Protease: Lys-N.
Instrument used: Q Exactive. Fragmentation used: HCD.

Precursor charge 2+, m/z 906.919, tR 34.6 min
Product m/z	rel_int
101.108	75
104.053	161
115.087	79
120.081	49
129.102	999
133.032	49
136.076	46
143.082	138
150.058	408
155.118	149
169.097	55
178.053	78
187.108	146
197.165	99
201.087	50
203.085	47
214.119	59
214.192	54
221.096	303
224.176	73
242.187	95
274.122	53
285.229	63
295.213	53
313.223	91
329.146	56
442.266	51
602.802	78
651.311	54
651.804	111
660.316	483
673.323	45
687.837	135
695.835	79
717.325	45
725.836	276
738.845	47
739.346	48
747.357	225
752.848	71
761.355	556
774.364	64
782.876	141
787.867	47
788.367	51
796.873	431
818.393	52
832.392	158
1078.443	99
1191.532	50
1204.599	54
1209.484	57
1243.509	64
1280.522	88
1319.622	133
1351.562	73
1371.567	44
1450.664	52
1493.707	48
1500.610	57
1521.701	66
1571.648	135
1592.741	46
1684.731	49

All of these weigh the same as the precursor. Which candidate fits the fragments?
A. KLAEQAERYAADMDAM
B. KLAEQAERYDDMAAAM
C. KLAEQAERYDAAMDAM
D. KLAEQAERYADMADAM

Best fit: B
Ion matches (b and y): 14 for A, 21 for B, 16 for C and 14 for D.

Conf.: confident, 99%
Fragment ions: 101.108 -> a1 | 104.053 -> Imm-M | 115.087 -> internal AA-CO | 136.076 -> Imm-Y | 143.082 -> internal AA | 150.058 -> y1 | 201.087 -> internal AE | 203.085 -> y2-H2O | 214.119 -> internal AAA | 214.192 -> a2 | 221.096 -> y2 | 224.176 -> b2-H2O | 242.187 -> b2 | 274.122 -> y3-H2O | 285.229 -> a3 | 295.213 -> b3-H2O | 313.223 -> b3 | 329.146 -> internal AEQ | 442.266 -> b4 | 602.802 -> b10++ | 651.311 -> b11-H2O++ | 651.804 -> b11-NH3++ | 660.316 -> b11++ | 717.325 -> b12-NH3++ | 725.836 -> b12++ | 752.848 -> b13-NH3++ | 761.355 -> b13++ | 787.867 -> b14-H2O++ | 788.367 -> b14-NH3++ | 796.873 -> b14++ | 832.392 -> b15++ | 1204.599 -> b10 | 1243.509 -> y11 | 1319.622 -> b11 | 1371.567 -> y12 | 1450.664 -> b12 | 1493.707 -> a13 | 1500.610 -> y13 | 1521.701 -> b13 | 1571.648 -> y14 | 1592.741 -> b14 | 1684.731 -> y15